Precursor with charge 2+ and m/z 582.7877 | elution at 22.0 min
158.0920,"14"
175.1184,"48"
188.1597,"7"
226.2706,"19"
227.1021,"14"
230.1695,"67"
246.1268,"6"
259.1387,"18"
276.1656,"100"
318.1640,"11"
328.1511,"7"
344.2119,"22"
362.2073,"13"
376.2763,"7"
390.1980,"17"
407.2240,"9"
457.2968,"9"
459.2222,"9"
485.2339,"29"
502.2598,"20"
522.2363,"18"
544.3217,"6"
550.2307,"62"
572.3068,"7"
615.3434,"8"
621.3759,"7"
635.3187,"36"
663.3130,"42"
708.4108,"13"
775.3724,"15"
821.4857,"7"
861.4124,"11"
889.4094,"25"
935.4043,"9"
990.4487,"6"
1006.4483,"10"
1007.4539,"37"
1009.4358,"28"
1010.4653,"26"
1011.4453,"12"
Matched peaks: 175.12 (y1) | 276.17 (y2) | 502.26 (y4) | 615.34 (y5) | 775.37 (y6) | 390.20 (b1) | 550.23 (b2) | 663.31 (b3) | 889.41 (b5) | 990.45 (b6) | 158.09 (y1-NH3) | 259.14 (y2-NH3) | 485.23 (y4-NH3) | 362.21 (a1) | 522.24 (a2) | 635.32 (a3) | 861.41 (a5) | 227.10 (int. PE) | 328.15 (int. PET) | 230.17 (tag ion)
Candidate: (tmt)-C(cam)C(cam)IPETR [99%]
PTMs: a TMT 6/10/11-plex tag on the N-terminus, carbamidomethylation on C1 and carbamidomethylation on C2 | Explained intensity: 69% | Bond coverage: 5 of 6 | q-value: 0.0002

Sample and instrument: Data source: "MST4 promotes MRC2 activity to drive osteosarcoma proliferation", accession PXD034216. Derived from Homo sapiens. Sample details: strain: SaOS-2; material: osteosarcoma cells; tmt mix: MST4 overexpression and empty vector control, three replicates each. Digestion was done with trypsin. The measurements used Orbitrap Fusion as the mass spectrometer and HCD for fragmentation.